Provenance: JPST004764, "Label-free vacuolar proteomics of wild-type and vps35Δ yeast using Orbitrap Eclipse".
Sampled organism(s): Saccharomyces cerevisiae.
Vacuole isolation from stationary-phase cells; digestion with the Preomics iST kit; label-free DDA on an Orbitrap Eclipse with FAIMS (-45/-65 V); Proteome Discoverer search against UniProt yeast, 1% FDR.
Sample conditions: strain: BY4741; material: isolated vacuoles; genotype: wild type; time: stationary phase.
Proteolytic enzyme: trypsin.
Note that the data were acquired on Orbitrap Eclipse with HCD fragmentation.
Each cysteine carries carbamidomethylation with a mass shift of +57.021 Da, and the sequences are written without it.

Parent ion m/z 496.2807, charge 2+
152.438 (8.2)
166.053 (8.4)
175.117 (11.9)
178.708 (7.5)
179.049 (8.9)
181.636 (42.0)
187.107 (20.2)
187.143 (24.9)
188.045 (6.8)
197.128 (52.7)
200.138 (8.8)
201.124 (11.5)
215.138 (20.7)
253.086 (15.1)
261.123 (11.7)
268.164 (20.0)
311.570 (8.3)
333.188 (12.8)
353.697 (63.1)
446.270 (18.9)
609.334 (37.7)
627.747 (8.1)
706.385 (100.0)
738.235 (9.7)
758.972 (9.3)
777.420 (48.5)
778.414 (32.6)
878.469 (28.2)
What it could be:
1) LTAPYLSAR, probability 0.99
Intensity explained: 70%; Bonds covered: 7 of 8; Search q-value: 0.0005; Residues the ladder does not order: S7-A8
Marked peaks: 175.117 = y1, 187.143 = a2, 197.128 = b2-H2O, 201.124 = LS internal, 215.138 = b2, 261.123 = PY internal, 268.164 = b3-H2O, 333.188 = y3, 353.697 = y6(2+), 446.270 = y4, 609.334 = y5, 706.385 = y6, 777.420 = y7, 878.469 = y8